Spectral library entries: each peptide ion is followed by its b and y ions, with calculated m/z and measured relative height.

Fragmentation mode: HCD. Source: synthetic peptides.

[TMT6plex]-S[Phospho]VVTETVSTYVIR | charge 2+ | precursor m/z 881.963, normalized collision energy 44
(175.119 100) = y1
(288.203 20) = y2
(387.271 14) = y3
(397.169 29) = b1
(550.335 14) = y4
(595.305 18) = b3
(738.414 15) = y6
(837.483 10) = y7
(938.531 23) = y8
(1168.621 18) = y10
(1267.689 14) = y11

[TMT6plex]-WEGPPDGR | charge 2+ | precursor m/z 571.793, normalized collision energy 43
(175.119 11) = y1
(232.140 100) = y2
(347.167 1) = y3
(416.250 14) = b1
(444.220 1) = y4
(541.273 4) = y5
(545.292 16) = b2
(598.294 15) = y6
(602.314 26) = b3
(699.366 1) = b4
(727.337 3) = y7
(911.446 5) = b6

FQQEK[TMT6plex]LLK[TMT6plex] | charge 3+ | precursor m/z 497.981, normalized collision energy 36
(276.134 28) = b2
(376.276 63) = y1
(404.193 3) = b3
(445.750 2) = b5 2+
(480.355 35) = y4 2+
(489.360 48) = y2
(544.876 39) = y5 2+
(602.444 26) = y3
(608.905 100) = y6 2+
(672.934 6) = y7 2+

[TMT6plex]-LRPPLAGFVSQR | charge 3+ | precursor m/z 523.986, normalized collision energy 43
(175.119 100) = y1
(250.181 19) = b2 2+
(298.708 7) = b3 2+
(303.178 10) = y2
(343.254 29) = b1
(390.210 38) = y3
(403.776 7) = b5 2+
(439.295 10) = b6 2+
(467.805 64) = b7 2+
(487.775 7) = y9 2+
(489.278 33) = y4
(499.355 12) = b2
(536.301 21) = y10 2+
(541.340 95) = b8 2+
(590.874 31) = b9 2+
(614.352 5) = y11 2+
(634.390 14) = b10 2+
(636.346 14) = y5
(693.368 60) = y6
(698.419 7) = b11 2+
(764.405 76) = y7
(877.489 19) = y8
(934.604 17) = b7
(974.542 19) = y9
(1071.595 38) = y10
(1081.672 12) = b8

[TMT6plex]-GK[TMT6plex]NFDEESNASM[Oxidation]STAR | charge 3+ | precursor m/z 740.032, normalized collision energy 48
(175.119 58) = y1
(246.156 21) = y2
(287.192 8) = b1
(322.728 5) = b2 2+
(347.204 24) = y3
(379.750 12) = b3 2+
(434.236 19) = y4
(453.284 8) = b4 2+
(510.798 100) = b5 2+
(575.319 27) = b6 2+
(639.840 31) = b7 2+
(683.356 17) = b8 2+
(740.378 25) = b9 2+
(758.492 4) = b3
(775.896 4) = b10 2+
(1020.588 4) = b5

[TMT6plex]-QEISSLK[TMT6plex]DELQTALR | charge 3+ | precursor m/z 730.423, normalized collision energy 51
(175.119 100) = y1
(288.203 10) = y2
(358.229 72) = b1
(359.240 20) = y3
(460.288 16) = y4
(487.271 100) = b2
(588.346 7) = y5
(600.355 28) = b3
(622.884 5) = b7 2+
(680.398 31) = b8 2+
(687.387 25) = b4
(701.430 19) = y6
(744.919 15) = b9 2+
(774.419 23) = b5
(801.461 2) = b10 2+
(830.473 30) = y7
(887.504 10) = b6
(916.520 1) = y14 2+
(945.500 6) = y8

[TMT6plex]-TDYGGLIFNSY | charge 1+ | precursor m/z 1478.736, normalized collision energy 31
(331.218 6) = b1
(446.245 42) = b2
(609.308 16) = b3
(666.330 16) = b4
(723.351 46) = b5
(836.435 100) = b6
(949.519 67) = b7
(1096.588 24) = b8
(1210.631 21) = b9
(1297.663 7) = b10

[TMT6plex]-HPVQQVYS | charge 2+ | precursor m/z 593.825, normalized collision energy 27
(269.113 14) = y2
(346.208 10) = b4 2+
(367.229 9) = b1
(368.182 2) = y3
(410.237 100) = b5 2+
(459.772 74) = b6 2+
(496.240 2) = y4
(541.303 11) = b7 2+
(563.350 13) = b3
(624.299 1) = y5
(691.409 11) = b4
(819.467 10) = b5
(918.536 13) = b6

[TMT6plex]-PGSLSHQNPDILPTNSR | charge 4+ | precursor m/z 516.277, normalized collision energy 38
(175.119 7) = y1
(262.151 2) = y2
(287.651 21) = y5 2+
(376.194 7) = y3
(404.729 6) = b6 2+
(468.759 23) = b7 2+
(477.242 18) = y4
(525.780 64) = b8 2+
(574.294 100) = y5
(584.361 2) = b4
(631.820 89) = b10 2+
(671.393 2) = b5
(687.378 4) = y6
(688.362 12) = b11 2+
(800.462 1) = y7
(808.451 6) = b6
(936.510 4) = b7
(1050.553 3) = b8

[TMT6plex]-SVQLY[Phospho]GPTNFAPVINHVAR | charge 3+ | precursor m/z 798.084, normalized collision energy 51
(175.119 18) = y1
(246.156 8) = y2
(317.202 45) = b1
(345.224 6) = y3
(355.209 2) = y6 2+
(416.271 53) = b2
(482.283 6) = y4
(544.329 100) = b3
(562.322 3) = y10 2+
(596.326 6) = y5
(657.413 35) = b4
(709.410 5) = y6
(808.479 3) = y7
(900.443 10) = b5
(905.532 10) = y8
(957.464 7) = b6
(976.569 2) = y9
(1123.637 1) = y10